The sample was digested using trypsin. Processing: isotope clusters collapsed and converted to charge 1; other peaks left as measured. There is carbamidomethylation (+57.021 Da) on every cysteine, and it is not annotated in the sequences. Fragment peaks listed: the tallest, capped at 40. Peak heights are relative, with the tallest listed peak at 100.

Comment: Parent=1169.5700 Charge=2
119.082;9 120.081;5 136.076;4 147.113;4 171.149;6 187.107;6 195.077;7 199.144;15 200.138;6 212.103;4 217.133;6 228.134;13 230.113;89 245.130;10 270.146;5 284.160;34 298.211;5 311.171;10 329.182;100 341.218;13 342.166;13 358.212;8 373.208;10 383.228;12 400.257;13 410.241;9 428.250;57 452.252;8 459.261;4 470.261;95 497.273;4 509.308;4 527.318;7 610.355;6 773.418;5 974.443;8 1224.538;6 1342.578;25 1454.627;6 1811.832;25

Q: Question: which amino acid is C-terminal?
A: That is lysine (K).

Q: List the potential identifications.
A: TQVVVPFLTESYSSSQDPPEK, fairly high

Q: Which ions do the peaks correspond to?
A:
- 147.11: y1
- 373.21: y3
- 470.26: y4
- 974.44: y9
- 1224.54: y11
- 1454.63: y13
- 1811.83: y16
- 230.11: b2
- 329.18: b3
- 428.25: b4
- 527.32: b5
- 452.25: y4-H2O
- 212.10: b2-H2O
- 311.17: b3-H2O
- 410.24: b4-H2O
- 509.31: b5-H2O
- 400.26: a4
- 171.15: internal VV-CO
- 199.14: internal VV
- 200.14: internal QV-CO
- 217.13: internal PF-CO
- 228.13: internal QV
- 245.13: internal PF
- 298.21: internal VVV
- 358.21: internal PFL
- 459.26: internal PFLT
- 120.08: imm F
- 136.08: imm Y

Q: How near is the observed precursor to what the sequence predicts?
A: Taking 1169.5761 as the calculated m/z, the error equals -5.2 ppm.

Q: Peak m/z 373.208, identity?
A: At m/z 373.208: y3, corresponding to the last 3 residues (PEK), charge 1+.

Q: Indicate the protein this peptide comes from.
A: E1 ubiquitin-activating enzyme (LOC118269427, A0A2H1X2R9, Spodoptera frugiperda), residues 596 to 616; number of other genes with the same peptide: 1.